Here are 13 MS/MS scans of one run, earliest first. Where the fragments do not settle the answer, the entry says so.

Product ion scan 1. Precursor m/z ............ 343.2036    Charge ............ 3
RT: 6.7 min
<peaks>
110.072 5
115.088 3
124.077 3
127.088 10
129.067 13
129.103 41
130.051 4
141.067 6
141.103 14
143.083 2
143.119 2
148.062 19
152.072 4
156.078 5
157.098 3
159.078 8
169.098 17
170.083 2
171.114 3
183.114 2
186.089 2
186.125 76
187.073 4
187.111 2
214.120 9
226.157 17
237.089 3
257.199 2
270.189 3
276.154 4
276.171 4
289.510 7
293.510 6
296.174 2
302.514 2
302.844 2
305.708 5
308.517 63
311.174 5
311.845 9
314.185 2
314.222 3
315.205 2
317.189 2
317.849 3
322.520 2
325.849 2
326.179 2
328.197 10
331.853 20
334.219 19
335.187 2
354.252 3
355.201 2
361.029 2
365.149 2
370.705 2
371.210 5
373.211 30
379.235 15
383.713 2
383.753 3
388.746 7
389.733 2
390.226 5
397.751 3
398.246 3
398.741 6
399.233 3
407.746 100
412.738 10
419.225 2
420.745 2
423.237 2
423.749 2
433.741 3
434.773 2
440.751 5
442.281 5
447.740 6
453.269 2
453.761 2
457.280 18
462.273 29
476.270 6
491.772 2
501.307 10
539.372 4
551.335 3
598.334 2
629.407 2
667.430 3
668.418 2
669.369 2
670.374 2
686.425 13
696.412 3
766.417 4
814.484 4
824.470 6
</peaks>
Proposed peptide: NVGAGKKPKE
Probability correct: 99%
Interpreted peaks:
- 129.07: internal GA
- 129.10: internal VG-CO
- 130.05: y1-H2O
- 148.06: y1
- 157.10: internal VG
- 186.09: internal GAG
- 186.13: a2
- 187.11: y3++
- 214.12: b2
- 226.16: internal KP
- 257.20: internal KK
- 276.15: y2
- 314.19: internal GAGK
- 314.22: internal GKK
- 315.21: y5++
- 328.20: b7++
- 354.25: internal KKP
- 355.20: y3-H2O
- 373.21: y3
- 379.24: y7++
- 398.74: y8-H2O++
- 399.23: y8-NH3++
- 407.75: y8++
- 457.28: y9++
- 501.31: y4
- 629.41: y5
- 668.42: y6-H2O
- 686.43: y6
- 814.48: y8

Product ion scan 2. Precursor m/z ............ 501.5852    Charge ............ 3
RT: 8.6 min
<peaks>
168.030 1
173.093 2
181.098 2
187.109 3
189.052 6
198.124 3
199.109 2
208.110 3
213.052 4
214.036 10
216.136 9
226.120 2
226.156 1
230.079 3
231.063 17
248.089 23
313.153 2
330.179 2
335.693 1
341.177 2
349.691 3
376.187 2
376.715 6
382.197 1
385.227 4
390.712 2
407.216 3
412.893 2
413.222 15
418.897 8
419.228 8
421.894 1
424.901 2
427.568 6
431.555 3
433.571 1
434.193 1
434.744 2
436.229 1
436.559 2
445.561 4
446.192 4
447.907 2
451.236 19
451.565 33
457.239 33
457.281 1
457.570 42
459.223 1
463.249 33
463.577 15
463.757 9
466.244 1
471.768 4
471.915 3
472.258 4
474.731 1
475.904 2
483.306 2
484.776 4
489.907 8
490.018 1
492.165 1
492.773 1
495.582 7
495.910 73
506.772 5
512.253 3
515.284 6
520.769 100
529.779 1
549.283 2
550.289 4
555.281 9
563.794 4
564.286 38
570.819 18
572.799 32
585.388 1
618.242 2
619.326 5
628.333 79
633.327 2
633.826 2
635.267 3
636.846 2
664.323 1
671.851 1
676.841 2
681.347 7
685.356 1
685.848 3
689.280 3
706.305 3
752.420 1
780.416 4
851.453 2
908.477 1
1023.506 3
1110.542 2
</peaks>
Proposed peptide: DVRRGNVAGDSKND
Probability correct: 99%
Interpreted peaks:
- 187.11: a2
- 198.12: internal SK-H2O
- 216.14: internal SK
- 230.08: y2-H2O
- 231.06: y2-NH3
- 248.09: y2
- 330.18: internal SKN
- 341.18: b6-NH3++
- 349.69: b6++
- 376.19: y3
- 390.71: b7-NH3++
- 434.74: b8++
- 446.19: y4-NH3
- 495.58: p-H2O+++
- 495.91: p-NH3+++
- 512.25: b10-NH3++
- 520.77: b10++
- 555.28: b11-H2O++
- 564.29: b11++
- 618.24: y6-NH3
- 619.33: b12-H2O++
- 628.33: b12++
- 635.27: y6
- 676.84: b13-NH3++
- 681.35: b6-NH3
- 685.36: b13++
- 685.85: y13-NH3++
- 689.28: y7-NH3
- 706.31: y7
- 780.42: b7-NH3
- 851.45: b8-NH3
- 908.48: b9-NH3
- 1023.51: b10-NH3
- 1110.54: b11-NH3

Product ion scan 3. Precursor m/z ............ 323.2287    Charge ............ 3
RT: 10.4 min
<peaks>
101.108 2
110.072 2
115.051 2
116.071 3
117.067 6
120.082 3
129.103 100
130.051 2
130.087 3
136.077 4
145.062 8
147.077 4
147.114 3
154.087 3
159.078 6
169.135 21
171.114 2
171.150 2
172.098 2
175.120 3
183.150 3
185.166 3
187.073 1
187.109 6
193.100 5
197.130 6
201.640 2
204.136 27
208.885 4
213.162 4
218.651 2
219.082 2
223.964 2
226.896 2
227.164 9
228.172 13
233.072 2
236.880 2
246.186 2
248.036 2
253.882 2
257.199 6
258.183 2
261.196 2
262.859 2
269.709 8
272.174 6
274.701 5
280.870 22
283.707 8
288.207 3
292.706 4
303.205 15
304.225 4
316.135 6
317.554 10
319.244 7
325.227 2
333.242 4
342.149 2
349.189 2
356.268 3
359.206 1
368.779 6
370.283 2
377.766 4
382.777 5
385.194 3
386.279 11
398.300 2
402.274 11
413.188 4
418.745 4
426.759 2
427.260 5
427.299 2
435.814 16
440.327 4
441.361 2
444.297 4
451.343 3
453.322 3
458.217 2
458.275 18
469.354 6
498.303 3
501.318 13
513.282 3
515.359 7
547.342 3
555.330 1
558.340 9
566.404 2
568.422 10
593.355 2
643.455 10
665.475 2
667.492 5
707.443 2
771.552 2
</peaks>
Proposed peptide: PVKKLVVKG
Probability correct: 99%
Interpreted peaks:
- 101.11: immonium K
- 169.14: a2
- 187.11: y2-NH3
- 197.13: b2
- 201.64: y4++
- 204.14: y2
- 218.65: b4-NH3++
- 227.16: b4++
- 258.18: y5++
- 274.70: b5-H2O++
- 283.71: b5++
- 303.21: y3
- 317.55: p-NH3+++
- 325.23: b3
- 333.24: b6++
- 356.27: internal VKK
- 370.28: internal KKL
- 377.77: y7-NH3++
- 382.78: b7++
- 386.28: y7++
- 402.27: y4
- 427.30: y8-NH3++
- 435.81: y8++
- 440.33: internal KLVV
- 453.32: b4
- 469.35: internal VKKL
- 515.36: y5
- 566.40: b5
- 643.46: y6
- 665.48: b6
- 771.55: y7

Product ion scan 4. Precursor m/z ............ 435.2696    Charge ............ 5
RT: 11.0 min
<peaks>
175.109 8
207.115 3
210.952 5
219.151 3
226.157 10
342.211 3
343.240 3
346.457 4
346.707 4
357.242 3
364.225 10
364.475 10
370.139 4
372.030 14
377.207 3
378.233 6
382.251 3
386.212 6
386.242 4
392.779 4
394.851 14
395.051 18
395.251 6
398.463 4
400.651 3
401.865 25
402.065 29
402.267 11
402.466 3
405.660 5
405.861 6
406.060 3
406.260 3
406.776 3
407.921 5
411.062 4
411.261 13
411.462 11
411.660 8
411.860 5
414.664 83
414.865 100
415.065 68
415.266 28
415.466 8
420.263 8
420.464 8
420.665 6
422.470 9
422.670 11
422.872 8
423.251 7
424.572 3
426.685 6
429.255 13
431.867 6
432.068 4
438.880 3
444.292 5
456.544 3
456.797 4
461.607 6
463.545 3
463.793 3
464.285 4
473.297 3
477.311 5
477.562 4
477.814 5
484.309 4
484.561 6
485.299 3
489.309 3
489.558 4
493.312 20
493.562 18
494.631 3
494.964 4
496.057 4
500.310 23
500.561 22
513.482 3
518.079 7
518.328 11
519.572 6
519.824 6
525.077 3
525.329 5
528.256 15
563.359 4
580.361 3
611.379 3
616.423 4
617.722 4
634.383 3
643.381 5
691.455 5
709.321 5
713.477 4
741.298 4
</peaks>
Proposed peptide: PKRAKAM[Oxidation]KTKEPVKKIFVG
Probability correct: 90%
Interpreted peaks:
- 175.11: y2
- 226.16: b2
- 386.24: b10+++
- 422.47: p-CH4SO^5
- 422.67: p-CH4SO^5 isotope
- 422.87: p-CH4SO^5 2nd isotope
- 429.26: b11+++
- 431.87: p-NH3^5
- 432.07: p-NH3^5 isotope
- 444.29: y8++
- 461.61: b12+++
- 464.29: b8++
- 494.63: b13+++
- 494.96: b13+++ isotope
- 563.36: y5
- 617.72: b16+++
- 643.38: b11++
- 691.46: y6

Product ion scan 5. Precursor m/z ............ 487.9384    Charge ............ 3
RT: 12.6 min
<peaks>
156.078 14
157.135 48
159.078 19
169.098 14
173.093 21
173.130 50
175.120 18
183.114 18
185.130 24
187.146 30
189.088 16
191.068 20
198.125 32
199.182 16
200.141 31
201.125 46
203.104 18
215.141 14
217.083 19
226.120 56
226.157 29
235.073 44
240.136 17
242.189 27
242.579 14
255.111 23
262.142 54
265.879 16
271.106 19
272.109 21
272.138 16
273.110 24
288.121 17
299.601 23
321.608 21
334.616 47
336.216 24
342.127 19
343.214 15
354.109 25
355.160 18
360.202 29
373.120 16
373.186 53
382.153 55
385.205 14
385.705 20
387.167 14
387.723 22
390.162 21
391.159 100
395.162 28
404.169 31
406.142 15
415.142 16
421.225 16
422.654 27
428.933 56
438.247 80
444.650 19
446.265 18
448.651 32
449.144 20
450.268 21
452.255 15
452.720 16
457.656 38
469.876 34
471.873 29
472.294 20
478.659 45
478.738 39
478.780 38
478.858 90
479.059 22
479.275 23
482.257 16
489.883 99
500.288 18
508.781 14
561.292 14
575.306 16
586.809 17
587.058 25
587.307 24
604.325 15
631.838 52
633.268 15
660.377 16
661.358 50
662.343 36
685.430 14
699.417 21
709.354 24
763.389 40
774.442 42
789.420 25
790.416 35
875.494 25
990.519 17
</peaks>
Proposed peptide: AKSGKGAVTSEALKD
Probability correct: 90%
Interpreted peaks:
- 183.11: b2-NH3
- 200.14: b2
- 262.14: y2
- 446.27: y4
- 472.29: b5
- 508.78: b11++
- 575.31: y5
- 631.84: y13++
- 662.34: y6
- 699.42: b8
- 763.39: y7
- 990.52: y10

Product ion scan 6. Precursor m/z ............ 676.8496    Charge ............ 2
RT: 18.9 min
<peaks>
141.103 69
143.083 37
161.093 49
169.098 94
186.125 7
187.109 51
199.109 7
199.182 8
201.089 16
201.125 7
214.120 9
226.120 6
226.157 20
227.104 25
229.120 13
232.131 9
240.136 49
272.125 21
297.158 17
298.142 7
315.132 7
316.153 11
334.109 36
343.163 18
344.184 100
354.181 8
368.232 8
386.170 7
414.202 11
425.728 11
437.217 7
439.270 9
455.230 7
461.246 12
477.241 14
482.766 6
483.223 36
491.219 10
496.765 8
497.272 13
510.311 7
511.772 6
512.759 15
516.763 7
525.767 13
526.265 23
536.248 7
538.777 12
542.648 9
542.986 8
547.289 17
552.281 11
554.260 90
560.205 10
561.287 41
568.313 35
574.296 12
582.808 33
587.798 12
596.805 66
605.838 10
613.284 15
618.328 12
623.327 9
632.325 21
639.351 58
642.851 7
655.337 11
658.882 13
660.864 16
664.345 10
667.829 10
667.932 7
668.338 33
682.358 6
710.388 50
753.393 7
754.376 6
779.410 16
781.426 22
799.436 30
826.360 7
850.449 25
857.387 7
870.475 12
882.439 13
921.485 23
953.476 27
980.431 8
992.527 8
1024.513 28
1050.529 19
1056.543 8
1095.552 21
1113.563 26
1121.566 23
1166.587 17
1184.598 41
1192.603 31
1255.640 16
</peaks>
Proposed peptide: PAAGGEAPKAAEAAAA
Probability correct: 99%
Interpreted peaks:
- 141.10: a2
- 143.08: y2-H2O
- 161.09: y2
- 169.10: b2
- 201.09: internal EA
- 214.12: y3-H2O
- 226.16: internal PK
- 232.13: y3
- 240.14: b3
- 272.13: internal AAE
- 297.16: b4
- 298.14: internal EAP
- 315.13: internal AGGE
- 343.16: internal AAEA
- 354.18: b5
- 368.23: internal APKA
- 414.20: y5-H2O
- 425.73: b10++
- 455.23: a6
- 461.25: b11++
- 483.22: b6
- 497.27: internal PKAAE
- 516.76: b12-H2O++
- 525.77: b12++
- 526.27: a7
- 536.25: b7-H2O
- 552.28: b13-H2O++
- 554.26: b7
- 561.29: b13++
- 568.31: internal PKAAEA
- 587.80: b14-H2O++
- 596.81: b14++
- 632.33: b15++
- 668.34: p-NH3++
- 779.41: b9
- 781.43: y9-H2O
- 799.44: y9
- 850.45: b10
- 870.48: y10
- 921.49: b11
- 1050.53: b12
- 1056.54: y12
- 1095.55: y13-H2O
- 1113.56: y13
- 1121.57: b13
- 1166.59: y14-H2O
- 1184.60: y14
- 1192.60: b14
- 1255.64: y15

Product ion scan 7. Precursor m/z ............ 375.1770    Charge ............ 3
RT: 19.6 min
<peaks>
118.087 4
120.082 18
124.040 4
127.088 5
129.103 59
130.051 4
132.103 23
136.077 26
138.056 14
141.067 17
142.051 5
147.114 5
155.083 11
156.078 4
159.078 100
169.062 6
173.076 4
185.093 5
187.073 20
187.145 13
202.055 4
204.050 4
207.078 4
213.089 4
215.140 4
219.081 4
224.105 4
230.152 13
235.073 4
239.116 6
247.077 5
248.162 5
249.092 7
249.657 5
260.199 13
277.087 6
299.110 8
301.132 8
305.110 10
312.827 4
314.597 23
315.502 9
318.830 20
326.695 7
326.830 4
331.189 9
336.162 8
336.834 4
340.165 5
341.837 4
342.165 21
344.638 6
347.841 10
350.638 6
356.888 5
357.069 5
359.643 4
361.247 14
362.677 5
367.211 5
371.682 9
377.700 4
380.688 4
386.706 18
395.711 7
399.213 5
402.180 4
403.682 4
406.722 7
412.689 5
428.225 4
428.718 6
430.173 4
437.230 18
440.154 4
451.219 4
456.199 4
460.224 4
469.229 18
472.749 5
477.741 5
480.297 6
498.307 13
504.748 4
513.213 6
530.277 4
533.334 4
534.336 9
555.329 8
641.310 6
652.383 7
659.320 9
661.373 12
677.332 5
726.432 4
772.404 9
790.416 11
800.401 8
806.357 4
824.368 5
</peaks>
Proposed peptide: DAM[Oxidation]EYHTKI
Probability correct: 99%
Interpreted peaks:
- 132.10: y1
- 136.08: immonium Y
- 159.08: a2
- 169.06: b2-H2O
- 187.07: b2
- 249.66: y4++
- 260.20: y2
- 331.19: y5++
- 336.83: y8+++
- 361.25: y3
- 367.21: internal HTK
- 386.71: y6-H2O++
- 395.71: y6++
- 402.18: internal YHT
- 430.17: internal EYH
- 437.23: y7-CH4SO++
- 440.15: internal M[Oxidation]EY
- 460.22: y7-H2O++
- 469.23: y7++
- 472.75: y8-CH4SO++
- 480.30: y4-H2O
- 498.31: y4
- 504.75: y8++
- 530.28: internal YHTK
- 661.37: y5
- 772.40: y6-H2O
- 790.42: y6

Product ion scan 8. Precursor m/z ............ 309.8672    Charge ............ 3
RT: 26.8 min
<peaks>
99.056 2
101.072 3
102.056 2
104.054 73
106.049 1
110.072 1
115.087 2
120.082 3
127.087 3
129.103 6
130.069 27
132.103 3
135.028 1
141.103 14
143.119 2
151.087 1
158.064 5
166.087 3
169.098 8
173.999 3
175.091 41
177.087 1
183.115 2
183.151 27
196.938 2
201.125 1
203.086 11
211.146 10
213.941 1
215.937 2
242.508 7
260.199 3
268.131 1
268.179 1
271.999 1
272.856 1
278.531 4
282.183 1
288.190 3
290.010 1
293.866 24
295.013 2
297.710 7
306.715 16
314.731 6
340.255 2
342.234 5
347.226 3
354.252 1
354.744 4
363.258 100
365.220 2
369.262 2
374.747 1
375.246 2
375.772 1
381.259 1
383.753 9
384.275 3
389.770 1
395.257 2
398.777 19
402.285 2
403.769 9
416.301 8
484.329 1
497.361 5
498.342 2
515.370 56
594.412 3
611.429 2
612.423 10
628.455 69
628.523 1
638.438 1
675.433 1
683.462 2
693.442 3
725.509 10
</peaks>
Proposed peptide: MAPLVRKI
Probability correct: 99%
Interpreted peaks:
- 104.05: immonium M
- 132.10: y1
- 141.10: internal AP-CO
- 169.10: internal AP
- 175.09: a2
- 183.15: internal PL-CO
- 203.09: b2
- 211.15: internal PL
- 242.51: y6+++
- 260.20: y2
- 282.18: internal APL
- 314.73: y5++
- 354.74: y6-NH3++
- 363.26: y6++
- 369.26: internal LVR
- 384.28: internal VRK
- 398.78: y7++
- 416.30: y3
- 497.36: y4-H2O
- 498.34: y4-NH3
- 515.37: y4
- 594.41: internal PLVRK
- 611.43: y5-NH3
- 628.46: y5
- 725.51: y6

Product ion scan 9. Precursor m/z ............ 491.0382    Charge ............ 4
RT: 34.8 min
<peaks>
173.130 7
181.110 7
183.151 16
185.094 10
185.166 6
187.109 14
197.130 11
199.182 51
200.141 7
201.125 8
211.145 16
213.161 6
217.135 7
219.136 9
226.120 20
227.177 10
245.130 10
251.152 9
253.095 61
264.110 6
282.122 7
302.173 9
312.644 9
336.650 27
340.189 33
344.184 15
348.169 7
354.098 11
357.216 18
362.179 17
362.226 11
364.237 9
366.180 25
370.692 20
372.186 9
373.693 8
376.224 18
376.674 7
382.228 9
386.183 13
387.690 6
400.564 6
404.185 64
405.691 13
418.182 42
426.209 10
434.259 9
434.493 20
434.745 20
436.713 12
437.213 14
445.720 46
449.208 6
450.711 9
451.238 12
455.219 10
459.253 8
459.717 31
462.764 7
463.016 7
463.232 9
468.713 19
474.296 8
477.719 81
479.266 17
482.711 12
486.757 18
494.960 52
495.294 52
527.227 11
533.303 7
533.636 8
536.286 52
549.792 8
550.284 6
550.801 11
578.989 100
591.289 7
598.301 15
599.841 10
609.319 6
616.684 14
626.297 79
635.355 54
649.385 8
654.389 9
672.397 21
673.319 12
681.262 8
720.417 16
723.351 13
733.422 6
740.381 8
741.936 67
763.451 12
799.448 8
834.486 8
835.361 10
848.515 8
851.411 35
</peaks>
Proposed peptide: IIHDPGRGAPLAKVVFRD
Probability correct: 99%
Interpreted peaks:
- 199.18: a2
- 226.12: internal GAP
- 227.18: b2
- 364.24: b3
- 366.18: internal IHD
- 382.23: y6++
- 426.21: internal DPGR
- 434.49: y16++++
- 434.75: y16++++ isotope
- 437.21: y3
- 459.25: b9++
- 462.76: y17++++
- 463.02: y17++++ isotope
- 463.23: internal IHDP
- 474.30: y8++
- 479.27: b4
- 494.96: y14+++
- 495.29: y14+++ isotope
- 533.30: y15+++
- 533.64: y15+++ isotope
- 536.29: y4
- 578.99: y16+++
- 599.84: b12++
- 616.68: y17+++
- 635.36: y5
- 733.42: y14-NH3++
- 741.94: y14++
- 763.45: y6
- 799.45: y15++
- 834.49: y7

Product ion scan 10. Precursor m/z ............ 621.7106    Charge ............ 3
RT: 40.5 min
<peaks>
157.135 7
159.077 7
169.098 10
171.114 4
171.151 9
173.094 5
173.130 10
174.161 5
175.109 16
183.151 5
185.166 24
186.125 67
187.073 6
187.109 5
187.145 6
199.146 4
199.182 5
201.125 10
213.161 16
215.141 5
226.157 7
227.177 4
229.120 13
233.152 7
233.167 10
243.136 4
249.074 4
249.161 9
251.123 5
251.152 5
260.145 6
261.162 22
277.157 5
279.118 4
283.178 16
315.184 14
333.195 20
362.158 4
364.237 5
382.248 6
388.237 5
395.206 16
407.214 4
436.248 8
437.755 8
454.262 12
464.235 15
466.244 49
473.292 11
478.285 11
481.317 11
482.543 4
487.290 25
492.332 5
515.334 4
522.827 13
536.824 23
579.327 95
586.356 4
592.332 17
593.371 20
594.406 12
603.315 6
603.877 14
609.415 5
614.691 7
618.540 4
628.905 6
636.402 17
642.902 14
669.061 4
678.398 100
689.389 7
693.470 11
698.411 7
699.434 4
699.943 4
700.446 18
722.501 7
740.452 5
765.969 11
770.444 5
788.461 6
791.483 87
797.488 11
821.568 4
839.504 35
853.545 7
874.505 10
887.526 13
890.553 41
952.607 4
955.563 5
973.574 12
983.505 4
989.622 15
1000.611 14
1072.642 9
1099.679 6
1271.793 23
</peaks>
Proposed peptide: GKFMKPGKVVLVLAGRY
Probability correct: 99%
Interpreted peaks:
- 169.10: b2-NH3
- 171.15: internal VV-CO
- 185.17: internal VL-CO
- 186.13: b2
- 199.15: internal VV
- 213.16: internal VL
- 226.16: internal KP
- 251.12: internal FM-CO
- 260.15: internal MK
- 279.12: internal FM
- 283.18: internal KPG
- 315.18: b3-H2O
- 333.20: b3
- 382.25: internal PGKV
- 395.21: y3
- 407.21: internal KFM
- 437.76: b8++
- 464.24: b4
- 466.24: y4
- 478.29: b9-H2O++
- 481.32: internal PGKVV
- 487.29: b9++
- 536.82: b10++
- 579.33: y5
- 592.33: b5
- 593.37: b11++
- 594.41: internal PGKVVL
- 636.40: y12++
- 642.90: b12++
- 678.40: y6
- 689.39: b6
- 700.45: y13++
- 765.97: y14++
- 791.48: y7
- 839.50: y15++
- 874.51: b8
- 890.55: y8
- 955.56: b9-H2O
- 973.57: b9
- 989.62: y9
- 1072.64: b10
- 1271.79: y12

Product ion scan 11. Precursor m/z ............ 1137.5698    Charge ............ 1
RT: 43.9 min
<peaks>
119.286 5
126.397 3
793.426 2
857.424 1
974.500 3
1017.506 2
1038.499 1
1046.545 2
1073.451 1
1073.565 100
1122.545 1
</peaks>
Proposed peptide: [Gln->pyro-Glu]-QM[Oxidation]ISRIEYV
Probability correct: 60%
Interpreted peaks:
- 793.43: b7-CH4SO
- 857.42: b7
- 1073.57: p-CH4SO

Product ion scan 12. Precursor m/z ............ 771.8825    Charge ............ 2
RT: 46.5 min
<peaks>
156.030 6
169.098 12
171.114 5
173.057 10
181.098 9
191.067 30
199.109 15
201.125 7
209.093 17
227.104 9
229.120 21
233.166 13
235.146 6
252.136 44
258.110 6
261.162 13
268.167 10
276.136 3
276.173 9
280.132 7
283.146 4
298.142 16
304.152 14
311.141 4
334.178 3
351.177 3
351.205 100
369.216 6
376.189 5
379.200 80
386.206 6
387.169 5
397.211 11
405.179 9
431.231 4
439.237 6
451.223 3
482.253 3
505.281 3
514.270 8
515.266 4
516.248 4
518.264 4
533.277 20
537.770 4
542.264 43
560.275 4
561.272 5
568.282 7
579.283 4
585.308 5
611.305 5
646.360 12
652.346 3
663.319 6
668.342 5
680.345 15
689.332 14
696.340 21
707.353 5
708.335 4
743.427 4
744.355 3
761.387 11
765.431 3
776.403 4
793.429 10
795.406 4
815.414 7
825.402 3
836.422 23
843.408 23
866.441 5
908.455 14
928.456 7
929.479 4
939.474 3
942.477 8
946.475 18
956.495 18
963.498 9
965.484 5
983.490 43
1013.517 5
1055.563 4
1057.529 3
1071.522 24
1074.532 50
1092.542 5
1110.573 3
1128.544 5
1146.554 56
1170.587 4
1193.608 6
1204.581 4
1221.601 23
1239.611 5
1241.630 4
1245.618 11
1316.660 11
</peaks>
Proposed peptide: EPAVYFKEQFLDG
Probability correct: 99%
Interpreted peaks:
- 169.10: internal PA
- 171.11: internal AV
- 173.06: y2-H2O
- 191.07: y2
- 199.11: a2
- 201.13: internal LD-CO
- 209.09: b2-H2O
- 227.10: b2
- 229.12: internal LD
- 233.17: internal FL-CO
- 258.11: internal EQ
- 261.16: internal FL
- 268.17: internal PAV
- 276.14: internal QF
- 276.17: internal FK
- 280.13: b3-H2O
- 283.15: internal YF-CO
- 298.14: b3
- 304.15: y3
- 311.14: internal YF
- 334.18: internal AVY
- 369.22: a4
- 376.19: internal FLD
- 379.20: b4-H2O
- 386.21: internal KEQ
- 387.17: internal EQF-H2O
- 397.21: b4
- 405.18: internal EQF
- 431.23: internal PAVY
- 439.24: internal YFK
- 451.22: y4
- 518.26: internal EQFL
- 533.28: internal FKEQ
- 537.77: b9-H2O++
- 542.26: b5-H2O
- 560.28: b5
- 561.27: y5-H2O
- 568.28: internal YFKE
- 579.28: y5
- 611.31: b10-H2O++
- 668.34: b11-NH3++
- 689.33: b6-H2O
- 836.42: y7
- 946.48: b8-H2O
- 965.48: y8-H2O
- 983.49: y8
- 1074.53: b9-H2O
- 1092.54: b9
- 1128.54: y9-H2O
- 1146.55: y9
- 1221.60: b10-H2O
- 1239.61: b10
- 1245.62: y10
- 1316.66: y11

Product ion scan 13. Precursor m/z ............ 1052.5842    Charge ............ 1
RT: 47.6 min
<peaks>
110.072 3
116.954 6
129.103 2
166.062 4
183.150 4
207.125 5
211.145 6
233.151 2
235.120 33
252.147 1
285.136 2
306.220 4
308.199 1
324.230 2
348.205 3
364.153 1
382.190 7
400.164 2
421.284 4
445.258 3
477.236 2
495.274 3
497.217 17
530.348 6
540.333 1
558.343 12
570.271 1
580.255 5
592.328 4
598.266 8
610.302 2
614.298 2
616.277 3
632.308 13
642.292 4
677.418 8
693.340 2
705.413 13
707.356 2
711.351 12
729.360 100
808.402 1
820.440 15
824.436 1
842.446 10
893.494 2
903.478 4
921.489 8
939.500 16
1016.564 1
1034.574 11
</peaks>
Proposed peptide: LPLPHFDTI
Probability correct: 99%
Interpreted peaks:
- 110.07: immonium H
- 183.15: a2
- 207.13: internal PH-CO
- 211.15: b2
- 233.15: y2
- 235.12: internal PH
- 285.14: internal HF
- 308.20: internal PLP
- 324.23: b3
- 348.21: internal LPH
- 364.15: internal FDT
- 382.19: internal PHF
- 400.16: internal HFD
- 421.28: b4
- 445.26: internal PLPH
- 477.24: y4-H2O
- 495.27: internal LPHF
- 497.22: internal PHFD
- 530.35: a5
- 540.33: b5-H2O
- 558.34: b5
- 592.33: internal PLPHF
- 598.27: internal PHFDT
- 614.30: y5-H2O
- 632.31: y5
- 677.42: a6
- 705.41: b6
- 707.36: internal PLPHFD
- 711.35: y6-H2O
- 729.36: y6
- 820.44: b7
- 824.44: y7-H2O
- 842.45: y7
- 893.49: a8
- 903.48: b8-H2O
- 921.49: b8
- 939.50: y8
- 1034.57: p-H2O

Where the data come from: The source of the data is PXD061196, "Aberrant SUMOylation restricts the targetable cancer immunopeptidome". Species: Homo sapiens. Digestion protocol: none (no protease). Setup: Q Exactive, HCD.